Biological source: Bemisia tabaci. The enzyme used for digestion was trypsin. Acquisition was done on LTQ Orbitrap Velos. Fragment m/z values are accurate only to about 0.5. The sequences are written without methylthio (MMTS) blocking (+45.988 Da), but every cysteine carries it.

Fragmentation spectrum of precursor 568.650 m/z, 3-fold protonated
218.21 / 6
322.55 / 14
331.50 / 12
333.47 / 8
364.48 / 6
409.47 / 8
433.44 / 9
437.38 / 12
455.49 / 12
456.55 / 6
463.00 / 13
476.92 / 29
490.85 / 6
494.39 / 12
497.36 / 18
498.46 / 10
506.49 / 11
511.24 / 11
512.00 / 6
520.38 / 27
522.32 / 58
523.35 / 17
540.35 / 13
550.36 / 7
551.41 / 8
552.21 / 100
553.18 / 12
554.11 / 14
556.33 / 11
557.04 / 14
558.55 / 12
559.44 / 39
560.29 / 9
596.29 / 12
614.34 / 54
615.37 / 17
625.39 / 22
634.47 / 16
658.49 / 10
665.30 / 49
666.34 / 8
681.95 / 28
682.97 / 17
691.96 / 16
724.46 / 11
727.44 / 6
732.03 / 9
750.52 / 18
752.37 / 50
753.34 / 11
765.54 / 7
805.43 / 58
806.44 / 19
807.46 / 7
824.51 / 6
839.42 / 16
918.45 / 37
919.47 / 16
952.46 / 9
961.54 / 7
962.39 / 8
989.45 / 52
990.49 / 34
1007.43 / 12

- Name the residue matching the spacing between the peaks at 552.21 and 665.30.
  The interval measures 113.09 and matches leucine or isoleucine (L/I), residue mass 113.08.

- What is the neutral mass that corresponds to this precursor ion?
  1702.928 Da, obtained as 3 × (m/z − 1.00728).

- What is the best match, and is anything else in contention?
  KLGGVAVVDLSLDDFR - 99%

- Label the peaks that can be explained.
  552.21 y4+; 752.37 y6+; 665.30 y5+; 476.92 b10++; 520.38 b11++; 625.39 b7+ or y11++; 839.42 b9+; 691.96 b14++; 634.47 b13++; 540.35 y9++; 553.18 y4+ isotope; 753.34 y6+ isotope; 511.24 b11-H2O++; 724.46 b8+; 732.03 y14++; 433.44 y7++; 666.34 y5+ isotope; 962.39 y8-H2O+; 765.54 b15++; 490.85 y8++

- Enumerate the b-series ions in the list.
  b8, b9, b10, b11, b13, b14 and b15.

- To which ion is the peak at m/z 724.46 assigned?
  Identity of m/z 724.46: b8+ - the first 8 residues (KLGGVAVV), charge 1+.

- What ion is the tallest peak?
  You are looking at y4+ at m/z 552.21, which corresponds to the last 4 residues (DDFR), charge 1+.